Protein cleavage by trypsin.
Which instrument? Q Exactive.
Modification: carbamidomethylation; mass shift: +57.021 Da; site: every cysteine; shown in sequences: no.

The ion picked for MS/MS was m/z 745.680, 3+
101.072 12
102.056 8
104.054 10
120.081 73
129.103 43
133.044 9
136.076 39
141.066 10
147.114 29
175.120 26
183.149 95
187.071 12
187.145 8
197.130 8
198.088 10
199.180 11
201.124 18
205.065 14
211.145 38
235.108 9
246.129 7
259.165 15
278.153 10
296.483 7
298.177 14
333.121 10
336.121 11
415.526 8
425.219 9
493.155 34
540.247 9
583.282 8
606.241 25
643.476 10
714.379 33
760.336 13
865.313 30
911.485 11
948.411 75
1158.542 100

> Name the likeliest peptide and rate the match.
1. M(+15.99)GGACIGSDLVPLSTGYDFMK (secure, 99%)

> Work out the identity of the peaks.
y1: 147.114
y2: 278.153
y3: 425.219
y4: 540.247
y6: 760.336
y8: 948.411
y10: 1158.542
b2: 205.065
b4: 333.121
b5: 493.155
b6: 606.241
b9: 865.313
y1-18: 129.103
b2-64: 141.066
b3-64: 198.088
internal PL-28: 183.149
internal VP: 197.130
internal LS: 201.124
internal PL: 211.145
internal PLS: 298.177
internal GYD: 336.121
imm. M: 104.054
imm. F: 120.081
imm. C(cam): 133.044
imm. Y: 136.076

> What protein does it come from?
ATP-grasp domain-containing protein (HMPREF9195_00278, A0AA87NN07, Treponema medium), residues 272 to 292.

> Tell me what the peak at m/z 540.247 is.
m/z 540.247 is identified as y4, representing the last 4 residues (DFMK), charge 1+.